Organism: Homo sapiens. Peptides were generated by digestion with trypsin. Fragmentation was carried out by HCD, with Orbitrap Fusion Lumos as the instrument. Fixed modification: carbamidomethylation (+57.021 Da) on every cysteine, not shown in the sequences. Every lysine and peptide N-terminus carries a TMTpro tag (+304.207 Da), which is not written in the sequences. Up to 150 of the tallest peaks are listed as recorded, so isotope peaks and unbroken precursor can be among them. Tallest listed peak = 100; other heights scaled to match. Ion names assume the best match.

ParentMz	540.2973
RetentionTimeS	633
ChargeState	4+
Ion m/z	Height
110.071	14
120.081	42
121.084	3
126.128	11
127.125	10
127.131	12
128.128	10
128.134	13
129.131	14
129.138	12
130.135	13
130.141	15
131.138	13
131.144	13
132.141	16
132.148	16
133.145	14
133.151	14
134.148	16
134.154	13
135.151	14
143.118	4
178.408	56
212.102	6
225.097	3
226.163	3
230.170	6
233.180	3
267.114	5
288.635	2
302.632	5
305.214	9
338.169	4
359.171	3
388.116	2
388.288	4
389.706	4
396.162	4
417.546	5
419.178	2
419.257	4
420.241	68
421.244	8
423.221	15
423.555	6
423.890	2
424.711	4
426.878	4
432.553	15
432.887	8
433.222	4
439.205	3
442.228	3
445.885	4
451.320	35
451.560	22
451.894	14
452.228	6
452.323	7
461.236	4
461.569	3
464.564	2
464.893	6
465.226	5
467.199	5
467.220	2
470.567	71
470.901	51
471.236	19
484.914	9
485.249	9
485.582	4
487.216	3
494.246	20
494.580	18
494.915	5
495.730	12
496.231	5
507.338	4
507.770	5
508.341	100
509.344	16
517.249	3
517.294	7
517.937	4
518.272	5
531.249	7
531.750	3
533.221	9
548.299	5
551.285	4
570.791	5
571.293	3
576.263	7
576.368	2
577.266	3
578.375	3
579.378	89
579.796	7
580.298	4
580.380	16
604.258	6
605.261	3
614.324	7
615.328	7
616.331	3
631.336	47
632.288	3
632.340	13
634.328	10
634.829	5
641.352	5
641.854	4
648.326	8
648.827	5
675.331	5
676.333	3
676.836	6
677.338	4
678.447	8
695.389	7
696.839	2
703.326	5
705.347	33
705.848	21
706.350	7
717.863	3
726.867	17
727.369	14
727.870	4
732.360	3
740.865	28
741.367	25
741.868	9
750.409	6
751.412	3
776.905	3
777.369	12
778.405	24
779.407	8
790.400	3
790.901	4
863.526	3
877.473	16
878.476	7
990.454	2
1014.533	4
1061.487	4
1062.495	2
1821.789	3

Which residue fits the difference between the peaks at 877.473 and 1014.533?
With a residue mass of 137.059, histidine (H) matches the gap of 137.060.

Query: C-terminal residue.
Lysine, symbol K.

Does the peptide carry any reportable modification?
No modifications to list.

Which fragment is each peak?
110.071: immonium H | 120.081: immonium F | 121.084: immonium F iso1 | 126.128: reporter | 127.125: reporter | 127.131: reporter | 128.128: reporter | 128.134: reporter | 129.131: reporter | 129.138: reporter | 130.135: reporter | 130.141: reporter | 131.138: reporter | 131.144: reporter | 132.141: reporter | 132.148: reporter | 133.145: reporter | 133.151: reporter | 134.148: reporter | 134.154: reporter | 135.151: reporter | 212.102: int PN | 225.097: int HS | 226.163: y(1) 2+ | 305.214: tag ion | 359.171: int PNF | 419.178: int HSGH | 420.241: b(1) | 421.244: b(1) iso1 | 432.553: b(9) 3+ | 432.887: b(9) 3+ iso1 | 433.222: b(9) 3+ iso2 | 451.320: y(1) | 451.560: b(10) 3+ | 451.894: b(10) 3+ iso1 | 452.228: b(10) 3+ iso2 | 470.567: b(11) 3+ | 470.901: b(11) 3+ iso1 | 471.236: int FVHS | 494.246: b(12) 3+ | 494.580: b(12) 3+ iso1 | 494.915: b(12) 3+ iso2 | 507.770: b(6) 2+ | 508.341: y(2) | 509.344: y(2) iso1 | 517.294: b(2) | 551.285: b(7) 2+ | 570.791: b(8)-H2O 2+ | 571.293: b(8)-H2O 2+ iso1 | 579.378: y(3) | 579.796: b(8) 2+ | 580.298: b(8) 2+ iso1 | 580.380: y(3) iso1 | 631.336: b(3) | 632.340: b(3) iso1 | 641.352: y(11) 2+ | 641.854: y(11) 2+ iso1 | 648.326: b(9) 2+ | 648.827: b(9) 2+ iso1 | 676.836: b(10) 2+ | 677.338: b(10) 2+ iso1 | 678.447: y(4) | 696.839: b(11)-NH3 2+ | 705.347: b(11) 2+ | 705.848: b(11) 2+ iso1 | 706.350: b(11) 2+ iso2 | 740.865: b(12) 2+ | 741.367: b(12) 2+ iso1 | 741.868: b(12) 2+ iso2 | 750.409: a(4) | 751.412: a(4) iso1 | 778.405: b(4) | 779.407: b(4) iso1 | 790.400: b(13) 2+ | 790.901: b(13) 2+ iso1 | 863.526: y(7) | 877.473: b(5) | 878.476: b(5) iso1 | 1014.533: b(6)

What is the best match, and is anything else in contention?
DPNFVHSGHGGAVAGK
Assignment confidence: 99%
Not ruled out: none

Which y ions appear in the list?
y1, y2, y3, y4, y7 and y11.

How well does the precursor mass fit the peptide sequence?
The theoretical value, m/z 540.2967, yields a relative error of +1.1 ppm.